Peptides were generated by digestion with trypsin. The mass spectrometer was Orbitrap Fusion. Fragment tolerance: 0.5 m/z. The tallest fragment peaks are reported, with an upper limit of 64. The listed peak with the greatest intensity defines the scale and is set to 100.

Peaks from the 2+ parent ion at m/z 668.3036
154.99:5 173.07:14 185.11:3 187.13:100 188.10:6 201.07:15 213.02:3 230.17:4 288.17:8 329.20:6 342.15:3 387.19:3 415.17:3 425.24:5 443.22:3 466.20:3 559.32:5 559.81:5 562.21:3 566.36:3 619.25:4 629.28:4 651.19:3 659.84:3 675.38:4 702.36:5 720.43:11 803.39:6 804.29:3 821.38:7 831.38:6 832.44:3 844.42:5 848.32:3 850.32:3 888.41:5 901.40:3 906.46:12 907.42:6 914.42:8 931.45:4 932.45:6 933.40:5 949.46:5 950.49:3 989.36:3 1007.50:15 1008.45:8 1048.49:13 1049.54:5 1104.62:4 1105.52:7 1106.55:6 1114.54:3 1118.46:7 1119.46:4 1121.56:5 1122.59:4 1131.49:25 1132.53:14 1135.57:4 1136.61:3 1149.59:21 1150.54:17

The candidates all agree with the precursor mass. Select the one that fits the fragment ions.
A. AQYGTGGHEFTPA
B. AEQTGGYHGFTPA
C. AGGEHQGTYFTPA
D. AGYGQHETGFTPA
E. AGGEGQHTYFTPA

Candidate B.

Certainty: 99%
Explained peaks: a2 at 173.07 | y2 at 187.13 | b2 at 201.07 | y3 at 288.17 | b3 at 329.20 | y8^2+ at 425.24 | y6 at 629.28 | y8-H2O at 831.38 | y8-H2O M+1 at 832.44 | b8 at 844.42 | y9-H2O at 888.41 | b9 at 901.40 | y9 at 906.46 | y9 M+1 at 907.42 | y10 at 1007.50 | y10 M+1 at 1008.45 | b10 at 1048.49 | b10 M+1 at 1049.54 | y11-NH3 at 1118.46 | y11-NH3 M+1 at 1119.46 | a11 at 1121.56 | b11-H2O at 1131.49 | y11 at 1135.57 | y11 M+1 at 1136.61 | b11 at 1149.59 | b11 M+1 at 1150.54